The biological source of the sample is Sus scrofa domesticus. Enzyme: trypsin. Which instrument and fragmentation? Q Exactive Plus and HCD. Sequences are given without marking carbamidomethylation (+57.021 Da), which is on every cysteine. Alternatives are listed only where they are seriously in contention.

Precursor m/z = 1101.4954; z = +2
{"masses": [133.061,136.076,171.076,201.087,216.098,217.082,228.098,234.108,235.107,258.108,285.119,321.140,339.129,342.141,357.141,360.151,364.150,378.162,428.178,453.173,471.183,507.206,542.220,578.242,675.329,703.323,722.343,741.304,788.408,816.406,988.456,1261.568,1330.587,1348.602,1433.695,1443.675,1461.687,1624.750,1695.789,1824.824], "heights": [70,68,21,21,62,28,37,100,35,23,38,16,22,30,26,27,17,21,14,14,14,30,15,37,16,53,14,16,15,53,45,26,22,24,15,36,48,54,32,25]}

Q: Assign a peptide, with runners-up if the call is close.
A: MSSFLHIGDICSLYAEGSTN [0.99]

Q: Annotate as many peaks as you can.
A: 133.061 (y1), 234.108 (y2), 321.140 (y3), 378.162 (y4), 507.206 (y5), 578.242 (y6), 741.304 (y7), 703.323 (b6), 816.406 (b7), 988.456 (b9), 1261.568 (b11), 1348.602 (b12), 1461.687 (b13), 1624.750 (b14), 1695.789 (b15), 1824.824 (b16), 216.098 (y2-H2O), 217.082 (y2-NH3), 360.151 (y4-H2O), 1330.587 (b12-H2O), 1443.675 (b13-H2O), 722.343 (b13-H2O++), 675.329 (a6), 788.408 (a7), 1433.695 (a13), 201.087 (AE internal), 235.107 (SF internal), 258.108 (AEG internal), 364.150 (YAE internal), 136.076 (imm Y)